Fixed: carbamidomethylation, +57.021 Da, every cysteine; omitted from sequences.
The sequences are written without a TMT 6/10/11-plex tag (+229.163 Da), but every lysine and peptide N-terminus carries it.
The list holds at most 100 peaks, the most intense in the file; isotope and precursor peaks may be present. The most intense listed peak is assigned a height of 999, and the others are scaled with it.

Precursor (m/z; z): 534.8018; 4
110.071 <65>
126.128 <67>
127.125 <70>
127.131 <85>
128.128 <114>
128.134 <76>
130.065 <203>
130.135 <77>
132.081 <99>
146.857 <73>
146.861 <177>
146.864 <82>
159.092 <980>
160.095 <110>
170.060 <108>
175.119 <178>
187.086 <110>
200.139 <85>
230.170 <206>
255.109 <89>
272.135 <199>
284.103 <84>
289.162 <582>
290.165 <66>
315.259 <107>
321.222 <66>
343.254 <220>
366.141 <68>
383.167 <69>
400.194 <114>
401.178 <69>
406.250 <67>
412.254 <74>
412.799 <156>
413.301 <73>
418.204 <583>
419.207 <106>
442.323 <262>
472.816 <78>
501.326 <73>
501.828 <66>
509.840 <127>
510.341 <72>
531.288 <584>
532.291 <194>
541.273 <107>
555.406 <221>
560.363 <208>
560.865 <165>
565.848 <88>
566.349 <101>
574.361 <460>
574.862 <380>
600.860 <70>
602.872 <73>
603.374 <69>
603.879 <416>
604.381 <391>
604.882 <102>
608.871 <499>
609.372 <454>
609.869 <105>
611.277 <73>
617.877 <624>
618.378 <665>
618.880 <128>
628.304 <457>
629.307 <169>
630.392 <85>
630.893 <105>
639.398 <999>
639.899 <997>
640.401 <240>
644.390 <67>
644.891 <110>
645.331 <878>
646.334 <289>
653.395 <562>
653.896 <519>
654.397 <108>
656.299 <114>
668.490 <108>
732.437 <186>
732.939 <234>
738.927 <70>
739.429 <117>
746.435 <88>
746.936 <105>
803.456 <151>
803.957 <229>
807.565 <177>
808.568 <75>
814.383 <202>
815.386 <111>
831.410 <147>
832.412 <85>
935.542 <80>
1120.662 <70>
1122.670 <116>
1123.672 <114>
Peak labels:
ion	m/z
y1 +R	175.119
y2 +N	289.162
y3 +E	418.204
y4 +L	531.288
y5 +N	645.331
y6 +W	831.410
b1 +L	343.254
b2 +V	442.323
b3 +L	555.406
b4 +I	668.490
b5(2+) +R	412.799
b6(3+) +H	321.222
b7(2+) +G	509.840
b8(2+) +E	574.361
b9(2+) +S	617.877
b9(3+)	412.254
b10(2+) +A	653.395
b11(2+) +W	746.435
b12(2+) +N	803.456
y2-NH3	272.135
y3-H2O	400.194
y3-NH3	401.178
y5-NH3	628.304
y6-NH3	814.383
b5-NH3	807.565
b6-NH3(2+)	472.816
b7-NH3(2+)	501.326
b8-NH3(2+)	565.848
b9-H2O(2+)	608.871
b10-H2O(2+)	644.390
a1	315.259
immonium H	110.071
immonium W	159.092
intact tag	230.170
reporter ion	126.128
reporter ion	127.125
reporter ion	127.131
reporter ion	128.128
reporter ion	128.134
reporter ion	130.135
immonium W iso1	160.095
y2 iso1	290.165
b5(2+) iso1	413.301
y3 iso1	419.207
b7-NH3(2+) iso1	501.828
b7(2+) iso1	510.341
y4 iso1	532.291
b8-NH3(2+) iso1	566.349
b8(2+) iso1	574.862
b9-H2O(2+) iso1	609.372
b9-H2O(2+) iso2	609.869
b9(2+) iso1	618.378
b9(2+) iso2	618.880
y5-NH3 iso1	629.307
y5 iso1	646.334
b10(2+) iso1	653.896
b10(2+) iso2	654.397
b11(2+) iso1	746.936
b12(2+) iso1	803.957
b5-NH3 iso1	808.568
y6-NH3 iso1	815.386
y6 iso1	832.412
Match: LVLIRHGESAWNLENR
Match confidence: 99%
Modified residues: only the fixed ones | Elemental formula: C92[13C]4H155N28[15N]O26 | Calculated monoisotopic mass: 2135.1803 Da | Precursor error: -1.0 ppm | Precursor neutral mass: 2135.178 Da

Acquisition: The study's record names Homo sapiens and Bos taurus. Recorded for this sample: strain: MM.1S; material: cells. The peptides come from proteins digested with trypsin. Mass spectrometer: Orbitrap Fusion Lumos. Fragmentation method: HCD.